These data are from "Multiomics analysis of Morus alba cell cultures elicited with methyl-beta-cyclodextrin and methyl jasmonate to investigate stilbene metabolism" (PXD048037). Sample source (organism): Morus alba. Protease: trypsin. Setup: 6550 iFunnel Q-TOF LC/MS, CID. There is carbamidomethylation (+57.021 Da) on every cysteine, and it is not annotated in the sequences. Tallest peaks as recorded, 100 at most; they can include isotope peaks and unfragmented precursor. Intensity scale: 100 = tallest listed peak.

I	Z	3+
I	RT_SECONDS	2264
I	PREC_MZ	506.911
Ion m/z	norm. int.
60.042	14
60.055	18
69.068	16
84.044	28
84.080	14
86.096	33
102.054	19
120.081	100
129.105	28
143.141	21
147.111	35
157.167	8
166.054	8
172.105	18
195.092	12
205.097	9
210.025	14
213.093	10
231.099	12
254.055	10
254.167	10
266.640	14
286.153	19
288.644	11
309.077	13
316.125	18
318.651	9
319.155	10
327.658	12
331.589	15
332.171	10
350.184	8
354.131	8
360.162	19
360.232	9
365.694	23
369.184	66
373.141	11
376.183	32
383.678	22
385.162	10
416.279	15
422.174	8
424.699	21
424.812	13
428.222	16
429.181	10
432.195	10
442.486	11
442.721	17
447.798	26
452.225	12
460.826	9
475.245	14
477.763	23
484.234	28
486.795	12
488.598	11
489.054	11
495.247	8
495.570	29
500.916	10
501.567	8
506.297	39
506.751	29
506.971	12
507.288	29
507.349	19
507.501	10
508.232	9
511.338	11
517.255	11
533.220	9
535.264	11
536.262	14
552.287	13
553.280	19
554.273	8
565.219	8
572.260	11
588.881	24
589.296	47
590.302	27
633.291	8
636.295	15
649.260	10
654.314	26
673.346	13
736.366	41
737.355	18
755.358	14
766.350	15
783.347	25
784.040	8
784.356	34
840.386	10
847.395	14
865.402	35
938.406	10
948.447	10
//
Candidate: GHSASLTEFGGVGDGK (confidence 0.99)
PTMs: none
Molecular formula: C64H99N19O24
Matched intensity: 35%
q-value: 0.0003
Neutral mass: 1517.711 Da
Fragment assignments:
- 147.111: y1
- 319.155: y3
- 376.183: y4
- 475.245: y5
- 266.640: y6++
- 589.296: y7
- 736.366: y8
- 865.402: y9
- 553.280: b6
- 654.314: b7
- 327.658: b7++
- 783.347: b8
- 572.260: y7-NH3
- 847.395: y9-H2O
- 424.699: y9-NH3++
- 948.447: y10-H2O
- 422.174: b5-H2O
- 535.264: b6-H2O
- 318.651: b7-H2O++
- 500.916: precursor-H2O+++
- 84.044: immonium E-H2O
- 84.080: immonium K-NH3
- 86.096: immonium L/I
- 102.054: immonium E
- 120.081: immonium F
- 590.302: y7 13C